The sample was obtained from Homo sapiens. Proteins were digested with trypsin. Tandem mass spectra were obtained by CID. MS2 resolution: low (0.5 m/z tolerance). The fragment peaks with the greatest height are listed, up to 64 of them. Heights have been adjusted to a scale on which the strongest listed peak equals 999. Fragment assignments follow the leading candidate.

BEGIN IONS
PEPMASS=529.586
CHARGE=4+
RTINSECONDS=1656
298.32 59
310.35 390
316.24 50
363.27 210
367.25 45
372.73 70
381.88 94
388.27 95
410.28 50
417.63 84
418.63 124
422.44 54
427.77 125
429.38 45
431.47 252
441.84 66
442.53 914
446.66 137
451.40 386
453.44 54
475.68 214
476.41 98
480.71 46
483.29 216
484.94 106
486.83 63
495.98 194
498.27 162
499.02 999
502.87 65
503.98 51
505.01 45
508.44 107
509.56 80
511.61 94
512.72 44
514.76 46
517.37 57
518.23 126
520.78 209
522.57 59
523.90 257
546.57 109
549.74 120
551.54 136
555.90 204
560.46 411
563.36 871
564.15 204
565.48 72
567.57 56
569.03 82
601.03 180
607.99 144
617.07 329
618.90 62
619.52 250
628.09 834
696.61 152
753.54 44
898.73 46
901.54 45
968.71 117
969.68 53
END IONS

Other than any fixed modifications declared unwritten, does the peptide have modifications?
Yes. Present: a TMTpro tag on K5, a TMTpro tag on K9 and a TMTpro tag on K10.

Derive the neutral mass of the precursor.
2114.315 Da, i.e. (m/z − 1.00728) × 4.

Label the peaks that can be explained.
451.40 y1 +K[TMTpro]; 442.53 y2++ +K[TMTpro]; 499.02 y3++ +L; 628.09 y5++ +EE; 601.03 y7+++ +LK[TMTpro]; 316.24 b3 +VSE; 429.38 b4 +L; 431.47 b5++ +K[TMTpro]; 495.98 b6++ +E; 560.46 b7++ +E; 617.07 b8++ +L; 555.90 b9+++ +K[TMTpro]; 551.54 b7-H2O++; 607.99 b8-H2O++; 563.36 y6+++ or y4++

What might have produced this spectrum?
VSELK[TMTpro]EELK[TMTpro]K[TMTpro]
Chance of being right: 99%

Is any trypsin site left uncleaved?
2 in total, after K5 and K9.

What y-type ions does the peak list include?
y1, y2, y3, y5 and y7.